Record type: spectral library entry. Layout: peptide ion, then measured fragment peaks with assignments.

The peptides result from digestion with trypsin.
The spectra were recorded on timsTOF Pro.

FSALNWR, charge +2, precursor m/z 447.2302
(262.151,66)
(285.903,79)
(301.129,84) = int. NW
(320.788,130)
(341.215,70)
(344.170,393) = y2-NH3
(346.165,116)
(354.150,94)
(364.789,62)
(365.788,117)
(381.153,51)
(386.252,86)
(388.752,60)
(398.178,62)
(441.182,64)
(458.227,61)
(475.234,300) = y3
(499.252,59)
(546.248,68)
(571.295,53) = y4-NH3
(572.130,77)
(572.275,91)
(588.322,286) = y4
(589.340,99)
(613.349,55)
(625.322,69)
(640.305,57)
(642.329,83) = y5-NH3
(659.351,999) = y5
(660.362,282)
(664.313,62)
(669.334,55)
(704.352,63)
(716.375,63)
(717.374,116)
(728.375,154) = y6-H2O
(746.312,52)
(746.388,753) = y6
(752.407,52)
(757.380,100)
Confidence in the match: confident, 98%